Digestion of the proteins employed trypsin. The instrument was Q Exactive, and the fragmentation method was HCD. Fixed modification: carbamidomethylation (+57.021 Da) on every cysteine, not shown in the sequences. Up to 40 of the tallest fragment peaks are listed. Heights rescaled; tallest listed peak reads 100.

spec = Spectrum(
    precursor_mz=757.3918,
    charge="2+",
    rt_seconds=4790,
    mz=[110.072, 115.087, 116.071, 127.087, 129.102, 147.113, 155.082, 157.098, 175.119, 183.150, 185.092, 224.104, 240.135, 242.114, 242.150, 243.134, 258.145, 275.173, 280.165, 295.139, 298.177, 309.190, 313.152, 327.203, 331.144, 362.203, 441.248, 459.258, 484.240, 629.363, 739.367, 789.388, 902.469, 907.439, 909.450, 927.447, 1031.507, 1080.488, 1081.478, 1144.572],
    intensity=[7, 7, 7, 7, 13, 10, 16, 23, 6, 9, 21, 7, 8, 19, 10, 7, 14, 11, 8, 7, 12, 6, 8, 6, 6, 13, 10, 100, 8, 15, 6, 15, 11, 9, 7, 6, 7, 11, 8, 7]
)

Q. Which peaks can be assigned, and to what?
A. y1 = 147.113, y2 = 275.173, y3 = 362.203, y4 = 459.258, y6 = 629.363, y7 = 789.388, y8 = 902.469, y9 = 1031.507, y1-H2O = 129.102, y2-NH3 = 258.145, y4-H2O = 441.248, internal GP-CO = 127.087, internal GP = 155.082, internal PS-CO = 157.098, internal PS = 185.092, internal PGS-H2O = 224.104, internal PGS = 242.114, internal LE = 243.134, internal LPS-H2O = 280.165, internal PSQ-H2O = 295.139, internal LPS = 298.177, internal PSQ = 313.152, internal LCG = 331.144, internal PGSLE = 484.240

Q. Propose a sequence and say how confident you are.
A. AGPGSLELCGLPSQK
Certainty: confident, 98%

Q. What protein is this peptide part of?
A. Ribosomal RNA processing protein 1 homolog B (RRP1B, Q14684), residues 575 to 589.

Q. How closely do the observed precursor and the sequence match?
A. A theoretical m/z of 757.3876 puts the error at +5.6 ppm.

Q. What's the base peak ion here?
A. m/z 459.258 represents y4, namely the last 4 residues (PSQK), charge 1+.

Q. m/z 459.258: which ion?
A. Peak m/z 459.258 -> y4: the last 4 residues (PSQK), charge 1+.